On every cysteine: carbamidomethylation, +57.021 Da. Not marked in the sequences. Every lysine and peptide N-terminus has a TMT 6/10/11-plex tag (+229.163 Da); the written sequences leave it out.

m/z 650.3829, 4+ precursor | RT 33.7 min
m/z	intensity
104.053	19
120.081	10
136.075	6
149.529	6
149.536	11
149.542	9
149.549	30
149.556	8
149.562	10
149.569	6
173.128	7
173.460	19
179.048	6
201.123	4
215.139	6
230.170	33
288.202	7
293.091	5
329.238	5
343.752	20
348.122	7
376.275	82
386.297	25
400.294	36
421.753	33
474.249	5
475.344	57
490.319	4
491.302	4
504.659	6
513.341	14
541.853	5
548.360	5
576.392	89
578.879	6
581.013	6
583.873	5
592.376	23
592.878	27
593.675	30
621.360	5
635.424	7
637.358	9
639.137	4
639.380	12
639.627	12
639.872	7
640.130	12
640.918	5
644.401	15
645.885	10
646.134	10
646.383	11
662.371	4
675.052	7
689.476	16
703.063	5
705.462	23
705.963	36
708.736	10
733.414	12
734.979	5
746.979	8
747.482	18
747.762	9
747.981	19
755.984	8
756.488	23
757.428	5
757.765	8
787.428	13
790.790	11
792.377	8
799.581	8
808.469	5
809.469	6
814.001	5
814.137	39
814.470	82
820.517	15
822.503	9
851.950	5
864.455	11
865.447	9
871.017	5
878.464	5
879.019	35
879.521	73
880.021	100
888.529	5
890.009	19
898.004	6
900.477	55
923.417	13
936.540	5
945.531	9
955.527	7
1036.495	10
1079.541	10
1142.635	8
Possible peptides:
  VKIPEGTILTMDMLTVK and a sodium ion in place of a proton (+21.982 Da), position not fixed by the fragments | probable, 90%
Measured neutral mass: 2597.502 Da
Interpreted peaks: 576.392 y3 | 376.275 y1 | 475.344 y2 | 900.477 y14++ | 400.294 b3++ | 705.963 b9++ isotope | 230.170 tag ion | 592.878 b7++ isotope | 705.462 b9++ | 592.376 b7++ | 343.752 b2++ | 104.053 imm M | 890.009 b12++ | 689.476 y4 | 820.517 y5 | 513.341 b5++ | 787.428 y12++ | 646.383 precursor-NH3++++ isotope | 646.134 precursor-NH3++++ | 645.885 precursor-H2O++++ | 755.984 b10++ | 746.979 b10-H2O++ | 799.581 b3 | 757.765 y16+++ isotope | 955.527 b13++ | 851.950 y13++ | 757.428 y16+++ | 329.238 b1 | 541.853 b6++

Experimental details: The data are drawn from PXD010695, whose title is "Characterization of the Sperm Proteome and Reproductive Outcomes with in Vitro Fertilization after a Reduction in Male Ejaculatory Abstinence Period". The sample derives from Homo sapiens. Recorded for this sample: material: sperm from semen; clinical group: normal. The digest was prepared with trypsin. Acquired on Orbitrap Fusion with HCD.